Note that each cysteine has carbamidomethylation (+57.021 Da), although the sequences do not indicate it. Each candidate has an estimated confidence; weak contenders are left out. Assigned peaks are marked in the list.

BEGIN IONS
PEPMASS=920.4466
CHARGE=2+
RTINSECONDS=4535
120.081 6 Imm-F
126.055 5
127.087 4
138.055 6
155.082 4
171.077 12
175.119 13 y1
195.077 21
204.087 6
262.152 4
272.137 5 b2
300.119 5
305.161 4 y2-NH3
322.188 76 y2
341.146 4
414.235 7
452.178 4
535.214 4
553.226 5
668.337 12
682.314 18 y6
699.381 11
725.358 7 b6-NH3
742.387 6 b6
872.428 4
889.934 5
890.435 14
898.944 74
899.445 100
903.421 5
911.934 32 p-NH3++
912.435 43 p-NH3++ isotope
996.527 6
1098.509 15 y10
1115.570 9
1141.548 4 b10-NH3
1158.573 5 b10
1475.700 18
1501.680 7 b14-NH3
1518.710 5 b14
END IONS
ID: RDLAK(carb)DITSDTSGDFR
P(correct): 0.30
Not ruled out: anything else, probability 0.70
Neutral mass: 1838.879 Da

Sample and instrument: The sample was prepared from Homo sapiens. Pulverised disc tissue extracted with 4M GuHCl, ethanol precipitated, reduced/alkylated, trypsin/LysC digested, high-pH reversed-phase fractionated into 4 fractions; nanoLC C18 50 cm, Orbitrap Fusion Lumos, positive DDA, HCD, label-free MaxQuant LFQ. Conditions of this sample: material: intervertebral disc; extract: 4M guanidine hydrochloride extract, tryptic peptides; fraction: high pH reversed-phase fraction 2. Digested with trypsin. The peptide ions were fragmented by HCD; the mass spectrometer was Orbitrap Fusion Lumos.